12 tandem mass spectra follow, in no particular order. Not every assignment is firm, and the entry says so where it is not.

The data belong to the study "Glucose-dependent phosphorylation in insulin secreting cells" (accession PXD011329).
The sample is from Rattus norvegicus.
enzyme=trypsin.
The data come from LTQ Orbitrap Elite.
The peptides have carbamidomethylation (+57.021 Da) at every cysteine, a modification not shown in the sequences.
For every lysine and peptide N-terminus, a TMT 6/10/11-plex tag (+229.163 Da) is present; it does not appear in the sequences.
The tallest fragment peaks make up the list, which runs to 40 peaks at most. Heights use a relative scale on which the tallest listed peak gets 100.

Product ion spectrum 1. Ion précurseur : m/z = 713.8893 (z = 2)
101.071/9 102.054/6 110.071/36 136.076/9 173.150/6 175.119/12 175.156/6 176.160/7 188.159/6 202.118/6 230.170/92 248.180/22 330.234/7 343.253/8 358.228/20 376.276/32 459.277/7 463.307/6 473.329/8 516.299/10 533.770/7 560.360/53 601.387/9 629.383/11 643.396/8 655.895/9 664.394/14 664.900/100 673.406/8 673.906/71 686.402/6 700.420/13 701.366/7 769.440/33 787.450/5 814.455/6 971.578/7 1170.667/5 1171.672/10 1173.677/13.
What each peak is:
y1+	376.276
y2+	463.307
y3+	560.360
b1+	358.228
b2+	459.277
b3+	516.299
b4+	629.383
b5+	686.402
y4-H3PO4+	643.396
y5-H3PO4+	700.420
y8-H3PO4+	971.578
b6-H3PO4+	769.440
a1+	330.234
a4+	601.387
precursor-H3PO4++	664.900
imm Q	101.071
cleaved tag	230.170
Peptide: QTGIGT(+79.97)PSK
Conf.: confident
Theoretical neutral mass: 1425.7634 Da
Mass error: +0.4 ppm

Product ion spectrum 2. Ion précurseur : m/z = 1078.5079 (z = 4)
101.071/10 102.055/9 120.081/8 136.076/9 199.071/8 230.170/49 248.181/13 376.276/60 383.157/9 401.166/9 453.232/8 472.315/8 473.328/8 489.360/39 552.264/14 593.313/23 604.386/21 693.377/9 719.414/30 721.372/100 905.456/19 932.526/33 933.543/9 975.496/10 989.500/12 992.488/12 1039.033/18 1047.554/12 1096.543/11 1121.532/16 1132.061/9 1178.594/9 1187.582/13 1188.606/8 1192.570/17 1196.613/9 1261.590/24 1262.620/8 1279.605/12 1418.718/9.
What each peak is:
y1+	376.276
y2+	489.360
y3+	604.386
y4+	719.414
y7+	932.526
y8+	1047.554
y9+	1178.594
b3+	593.313
b4+	721.372
b6+	905.456
b7+	992.488
b8+	1121.532
b9+	1192.570
b10+	1279.605
y14-H3PO4++	989.500
y15-H3PO4++	1039.033
y16-H3PO4++	1096.543
y17-H3PO4++	1132.061
b10-H2O+	1261.590
a4+	693.377
internal PSSE	401.166
imm Q	101.071
imm E	102.055
imm F	120.081
cleaved tag	230.170
Peptide: SFEQPSSEASVEDSIQADVKS(+79.97)DEEMDGGVDDLK
Conf.: confident
Theoretical neutral mass: 4309.9918 Da
Mass error: +2.5 ppm

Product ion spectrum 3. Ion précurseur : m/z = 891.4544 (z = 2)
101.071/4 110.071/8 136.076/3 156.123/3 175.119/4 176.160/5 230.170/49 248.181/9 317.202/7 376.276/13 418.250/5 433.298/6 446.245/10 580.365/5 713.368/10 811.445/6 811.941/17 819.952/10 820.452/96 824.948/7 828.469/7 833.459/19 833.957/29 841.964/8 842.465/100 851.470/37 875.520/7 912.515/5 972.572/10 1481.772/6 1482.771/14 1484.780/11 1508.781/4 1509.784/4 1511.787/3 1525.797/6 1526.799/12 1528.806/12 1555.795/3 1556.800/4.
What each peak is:
y1+	376.276
y2+	433.298
y3+	580.365
y6+	912.515
b1+	317.202
b2+	418.250
precursor-H3PO4++	842.465
imm Q	101.071
cleaved tag	230.170
Peptide: STS(+79.97)REGFQFGK
Conf.: fairly confident
Theoretical neutral mass: 1780.8915 Da
Mass error: +1.5 ppm

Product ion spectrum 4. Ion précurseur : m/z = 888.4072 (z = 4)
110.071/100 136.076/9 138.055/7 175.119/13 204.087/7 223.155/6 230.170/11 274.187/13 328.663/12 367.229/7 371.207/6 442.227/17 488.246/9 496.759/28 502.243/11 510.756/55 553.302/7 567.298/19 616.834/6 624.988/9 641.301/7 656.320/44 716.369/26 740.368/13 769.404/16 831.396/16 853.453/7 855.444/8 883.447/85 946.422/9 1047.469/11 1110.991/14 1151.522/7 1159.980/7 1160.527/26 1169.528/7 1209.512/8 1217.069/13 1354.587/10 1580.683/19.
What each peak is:
y1+	175.119
y2+	274.187
y6+	716.369
y7+	831.396
y8+	946.422
y9+	1047.469
y12+	1354.587
y14+	1580.683
y20++	1159.980
y21++	1209.512
b1+	367.229
b4+	656.320
b4++	328.663
b5+	769.404
b6+	883.447
b6++	442.227
b7++	510.756
b8++	567.298
b9++	616.834
y20-H3PO4++	1110.991
y21-H3PO4++	1160.527
y22-H3PO4++	1217.069
b7-NH3++	502.243
imm H	110.071
imm Y	136.076
cleaved tag	230.170
Peptide: HSSDINHLVTQGRES(+79.97)PEGSYTDDANQEVR
Conf.: fairly confident
Theoretical neutral mass: 3549.5961 Da
Mass error: +1.0 ppm

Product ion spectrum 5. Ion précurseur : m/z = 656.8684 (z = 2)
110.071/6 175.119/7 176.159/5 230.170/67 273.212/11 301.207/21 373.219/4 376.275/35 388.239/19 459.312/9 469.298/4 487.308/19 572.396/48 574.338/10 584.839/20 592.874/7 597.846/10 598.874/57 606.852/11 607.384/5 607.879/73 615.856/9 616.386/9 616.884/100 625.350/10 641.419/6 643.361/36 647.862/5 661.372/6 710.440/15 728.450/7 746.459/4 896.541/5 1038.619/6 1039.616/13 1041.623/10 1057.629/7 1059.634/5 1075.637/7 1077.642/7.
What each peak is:
y1+	376.275
y3+	572.396
b1+	301.207
b2+	388.239
b3+	487.308
b4+	574.338
y4-H3PO4+	641.419
y5-H3PO4+	728.450
b3-H2O+	469.298
b5-H3PO4+	643.361
a1+	273.212
a3+	459.312
precursor-H3PO4++	607.879
precursor-H2O++	647.862
cleaved tag	230.170
Peptide: ASVSS(+79.97)PVK
Conf.: confident
Theoretical neutral mass: 1311.7205 Da
Mass error: +1.3 ppm

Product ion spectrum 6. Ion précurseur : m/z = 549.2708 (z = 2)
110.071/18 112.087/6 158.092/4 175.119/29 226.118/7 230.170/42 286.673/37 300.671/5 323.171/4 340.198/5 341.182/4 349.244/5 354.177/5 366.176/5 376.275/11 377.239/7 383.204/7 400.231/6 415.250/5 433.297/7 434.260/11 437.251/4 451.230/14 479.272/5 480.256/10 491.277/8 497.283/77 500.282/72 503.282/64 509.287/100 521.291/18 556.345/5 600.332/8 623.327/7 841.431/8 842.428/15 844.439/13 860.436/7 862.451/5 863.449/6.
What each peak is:
y1+	175.119
y3+	400.231
y4+	497.283
b1+	377.239
b2+	434.260
y1-NH3+	158.092
y3-NH3+	383.204
y4-H2O+	479.272
y4-NH3+	480.256
y6-H3PO4+	623.327
b3-H3PO4+	503.282
b4-H3PO4+	600.332
a1+	349.244
precursor-H3PO4++	500.282
internal PQ	226.118
internal PPQ	323.171
imm R-NH3	112.087
cleaved tag	230.170
Peptide: FGS(+79.97)PPQR
Conf.: confident
Theoretical neutral mass: 1096.5269 Da
Mass error: +0.1 ppm

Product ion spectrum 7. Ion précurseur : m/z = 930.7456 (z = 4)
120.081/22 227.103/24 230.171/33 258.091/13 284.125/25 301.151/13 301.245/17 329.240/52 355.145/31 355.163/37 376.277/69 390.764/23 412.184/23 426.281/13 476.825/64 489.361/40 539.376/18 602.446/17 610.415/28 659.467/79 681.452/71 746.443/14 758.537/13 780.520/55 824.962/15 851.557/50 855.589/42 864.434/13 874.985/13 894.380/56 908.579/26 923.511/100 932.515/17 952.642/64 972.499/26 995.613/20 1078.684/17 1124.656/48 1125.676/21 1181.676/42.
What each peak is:
y1+	376.277
y2+	489.361
y3+	602.446
y4+	659.467
y5+	758.537
y6+	855.589
y7+	952.642
y7++	476.825
y16++	972.499
b1+	329.240
b3+	539.376
b4+	610.415
b5+	681.452
b6+	780.520
b7+	851.557
b8+	908.579
b9+	995.613
b10+	1124.656
b11+	1181.676
y9-H3PO4+	1078.684
y13-H3PO4++	746.443
y15-H3PO4++	874.985
y16-H3PO4++	923.511
a1+	301.245
internal PE	227.103
internal PC	258.091
internal EGP	284.125
internal PPC	355.145
internal PEQ	355.163
internal GPEQ	412.184
cleaved tag	230.171
Peptide: VPLAAVAGSEGPEQLQPPCPSQTGS(+79.97)PPVGLIK
Conf.: fairly confident
Theoretical neutral mass: 3718.9411 Da
Mass error: +3.3 ppm

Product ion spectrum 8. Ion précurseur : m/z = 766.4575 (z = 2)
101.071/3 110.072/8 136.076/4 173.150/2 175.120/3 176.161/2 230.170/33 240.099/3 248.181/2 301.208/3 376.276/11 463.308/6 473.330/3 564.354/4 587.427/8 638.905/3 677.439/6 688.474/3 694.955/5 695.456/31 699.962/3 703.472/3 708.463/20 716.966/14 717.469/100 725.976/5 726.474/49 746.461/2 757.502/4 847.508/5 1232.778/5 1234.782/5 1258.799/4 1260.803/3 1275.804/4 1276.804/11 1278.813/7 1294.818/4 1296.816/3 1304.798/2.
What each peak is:
y1+	376.276
y2+	463.308
y3+	564.354
y4+	677.439
b1+	587.427
b2+	688.474
y5-H3PO4+	746.461
y6-H3PO4+	847.508
b3-H3PO4+	757.502
precursor-H3PO4++	717.469
cleaved tag	230.170
Peptide: KTS(+79.97)LTSK
Conf.: confident
Theoretical neutral mass: 1530.8991 Da
Mass error: +0.9 ppm

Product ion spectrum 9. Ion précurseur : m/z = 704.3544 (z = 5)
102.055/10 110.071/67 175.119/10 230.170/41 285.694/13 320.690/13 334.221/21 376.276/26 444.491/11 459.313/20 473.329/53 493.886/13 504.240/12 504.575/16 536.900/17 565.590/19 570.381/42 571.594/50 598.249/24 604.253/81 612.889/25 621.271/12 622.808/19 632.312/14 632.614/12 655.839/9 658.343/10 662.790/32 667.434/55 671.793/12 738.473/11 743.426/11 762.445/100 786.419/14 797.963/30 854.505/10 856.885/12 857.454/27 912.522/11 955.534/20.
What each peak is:
y1+	376.276
y2+	473.329
y3+	570.381
y3++	285.694
y4+	667.434
y4++	334.221
y5+	738.473
y7++	612.889
y10++	762.445
y11++	797.963
y12++	854.505
y14++	955.534
b9++	621.271
b10++	671.793
b11+++	493.886
b12+++	536.900
b14+++	604.253
b4-H3PO4++	320.690
b10-H3PO4++	622.808
b10-H2O++	662.790
b14-H3PO4++	856.885
internal PSDKE	786.419
internal PSDKEA	857.454
imm E	102.055
imm H	110.071
cleaved tag	230.170
Peptide: QRGS(+79.97)ETGSETHESDLAPSDKEAPPPK
Conf.: fairly confident
Runners-up: QRGSETGS(+79.97)ETHESDLAPSDKEAPPPK (doubtful); QRGSET(+79.97)GSETHESDLAPSDKEAPPPK (doubtful)
Too few site-determining ions to place the modification firmly.
Theoretical neutral mass: 3516.7342 Da
Mass error: +0.4 ppm

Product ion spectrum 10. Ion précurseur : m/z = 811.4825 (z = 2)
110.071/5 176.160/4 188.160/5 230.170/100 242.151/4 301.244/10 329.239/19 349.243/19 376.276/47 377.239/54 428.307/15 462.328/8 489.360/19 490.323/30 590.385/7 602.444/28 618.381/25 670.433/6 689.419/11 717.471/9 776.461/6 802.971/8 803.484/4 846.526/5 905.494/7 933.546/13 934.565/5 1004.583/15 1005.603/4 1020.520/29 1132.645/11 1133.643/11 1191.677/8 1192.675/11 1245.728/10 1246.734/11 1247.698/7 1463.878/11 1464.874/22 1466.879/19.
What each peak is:
y1+	376.276
y2+	489.360
y3+	602.444
y4+	717.471
y6+	933.546
y7+	1004.583
y8+	1132.645
y9+	1245.728
b1+	377.239
b2+	490.323
b3+	618.381
b4+	689.419
b6+	905.494
b7+	1020.520
a1+	349.243
a2+	462.328
a3+	590.385
precursor-NH3++	802.971
internal IQ	242.151
cleaved tag	230.170
y8+ isotope	1133.643
y9+ isotope	1246.734
Peptide: FIQASEDLLK
Conf.: confident
Theoretical neutral mass: 1620.9493 Da
Mass error: +0.7 ppm

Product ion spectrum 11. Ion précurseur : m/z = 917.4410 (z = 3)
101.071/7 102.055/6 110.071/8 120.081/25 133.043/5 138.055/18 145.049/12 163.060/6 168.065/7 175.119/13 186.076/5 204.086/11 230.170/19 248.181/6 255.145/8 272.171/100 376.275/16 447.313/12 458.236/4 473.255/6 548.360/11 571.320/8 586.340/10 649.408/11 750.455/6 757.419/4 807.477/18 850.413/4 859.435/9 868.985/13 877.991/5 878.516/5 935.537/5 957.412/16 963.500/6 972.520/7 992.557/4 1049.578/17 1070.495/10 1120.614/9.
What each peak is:
y1+	376.275
y2+	447.313
y3+	548.360
y4+	649.408
y5+	750.455
y6+	807.477
y7+	878.516
y8+	935.537
y9+	992.557
y10+	1049.578
y11+	1120.614
b7+	957.412
b8+	1070.495
b3-H3PO4+	473.255
b4-H3PO4+	586.340
b7-H3PO4+	859.435
b8-H3PO4+	972.520
imm Q	101.071
imm E	102.055
imm C(cam)	133.043
cleaved tag	230.170
Peptide: SSS(+79.97)ISGEICGSQQAGGGAGTTTAK
Conf.: doubtful
Runners-up: SS(+79.97)SISGEICGSQQAGGGAGTTTAK (doubtful); SSSIS(+79.97)GEICGSQQAGGGAGTTTAK (doubtful); S(+79.97)SSISGEICGSQQAGGGAGTTTAK (doubtful)
Too few site-determining ions to place the modification firmly.

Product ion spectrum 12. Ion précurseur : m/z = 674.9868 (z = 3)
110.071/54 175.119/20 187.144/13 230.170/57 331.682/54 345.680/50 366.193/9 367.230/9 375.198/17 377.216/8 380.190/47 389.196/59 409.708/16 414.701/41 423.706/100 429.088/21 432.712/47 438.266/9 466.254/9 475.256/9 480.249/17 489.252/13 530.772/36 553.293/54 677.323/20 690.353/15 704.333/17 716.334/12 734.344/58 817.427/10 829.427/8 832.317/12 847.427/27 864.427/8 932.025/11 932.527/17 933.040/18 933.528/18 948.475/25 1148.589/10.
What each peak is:
y1+	175.119
y3+	377.216
y8+	832.317
b1+	367.230
b2+	438.266
b3+	553.293
b4+	690.353
b4++	345.680
b5++	389.196
b6++	432.712
b7++	489.252
y7-H3PO4+	677.323
y8-H3PO4+	734.344
y9-H3PO4+	847.427
y10-H3PO4+	948.475
y12-H3PO4+	1148.589
b5-H2O++	380.190
b6-H2O++	423.706
b7-H2O++	480.249
b8-H2O++	530.772
imm H	110.071
cleaved tag	230.170
Peptide: HADHSSLTLGSGSS(+79.97)TTR
Conf.: tentative
Runners-up: HADHSSLTLGSGS(+79.97)STTR (doubtful); HADHSSLTLGS(+79.97)GSSTTR (doubtful)
Too few site-determining ions to place the modification firmly.